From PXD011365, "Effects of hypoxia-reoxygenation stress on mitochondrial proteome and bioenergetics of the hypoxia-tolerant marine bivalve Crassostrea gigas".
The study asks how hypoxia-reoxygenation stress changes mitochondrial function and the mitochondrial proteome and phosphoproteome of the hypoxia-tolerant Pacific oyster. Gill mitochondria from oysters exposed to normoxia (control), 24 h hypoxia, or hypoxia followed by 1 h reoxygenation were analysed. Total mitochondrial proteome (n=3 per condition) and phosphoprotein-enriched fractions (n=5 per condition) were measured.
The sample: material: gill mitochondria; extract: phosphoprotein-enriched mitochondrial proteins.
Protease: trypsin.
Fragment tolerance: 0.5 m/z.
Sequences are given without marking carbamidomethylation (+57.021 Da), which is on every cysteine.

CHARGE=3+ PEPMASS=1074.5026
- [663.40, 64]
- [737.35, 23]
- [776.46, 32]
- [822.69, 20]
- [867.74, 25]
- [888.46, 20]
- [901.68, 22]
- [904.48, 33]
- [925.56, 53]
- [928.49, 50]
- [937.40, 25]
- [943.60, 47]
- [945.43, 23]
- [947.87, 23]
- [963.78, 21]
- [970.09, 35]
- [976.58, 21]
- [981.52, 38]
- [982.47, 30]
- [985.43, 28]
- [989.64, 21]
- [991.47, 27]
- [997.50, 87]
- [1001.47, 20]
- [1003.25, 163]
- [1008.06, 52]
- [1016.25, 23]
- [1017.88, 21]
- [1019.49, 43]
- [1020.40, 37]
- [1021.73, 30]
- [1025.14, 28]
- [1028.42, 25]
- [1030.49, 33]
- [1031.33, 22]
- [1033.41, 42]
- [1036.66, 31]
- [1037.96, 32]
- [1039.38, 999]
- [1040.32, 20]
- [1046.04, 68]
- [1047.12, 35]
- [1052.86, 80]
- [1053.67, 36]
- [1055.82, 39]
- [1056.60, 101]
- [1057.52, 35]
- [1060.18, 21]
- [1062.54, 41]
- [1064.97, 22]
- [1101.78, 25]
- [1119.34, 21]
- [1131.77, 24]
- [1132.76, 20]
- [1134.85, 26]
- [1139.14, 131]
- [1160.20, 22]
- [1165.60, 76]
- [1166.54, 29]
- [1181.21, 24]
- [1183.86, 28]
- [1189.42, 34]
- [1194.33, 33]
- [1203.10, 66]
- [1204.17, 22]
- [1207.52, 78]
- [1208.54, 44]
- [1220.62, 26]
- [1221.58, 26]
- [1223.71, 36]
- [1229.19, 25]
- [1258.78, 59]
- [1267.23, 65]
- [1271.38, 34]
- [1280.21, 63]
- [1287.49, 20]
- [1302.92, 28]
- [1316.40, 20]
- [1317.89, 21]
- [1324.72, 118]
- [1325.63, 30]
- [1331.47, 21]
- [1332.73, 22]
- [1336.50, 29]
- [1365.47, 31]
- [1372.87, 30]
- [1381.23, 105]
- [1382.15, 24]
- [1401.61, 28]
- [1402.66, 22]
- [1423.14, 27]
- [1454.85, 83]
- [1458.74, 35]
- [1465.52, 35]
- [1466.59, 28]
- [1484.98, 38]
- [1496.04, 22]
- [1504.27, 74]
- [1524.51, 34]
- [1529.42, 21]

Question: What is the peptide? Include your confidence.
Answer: TIVM[+15.9949]LDQQGEQLDRIEEGMDQINQDMR - 99%

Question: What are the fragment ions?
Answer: y5 at 663.40, y6 at 776.46, y7 at 904.48, y8 at 1019.49, y10 at 1207.52, y11 at 1336.50, y19^2 at 1139.14, y22^2 at 1324.72, y23^2 at 1381.23, y24^2 at 1454.85, y25^3 at 1003.25, b8 at 945.43, y25-H2O^3 or y25-NH3^3 at 997.50, y10 iso1 at 1208.54

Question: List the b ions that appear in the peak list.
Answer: b8.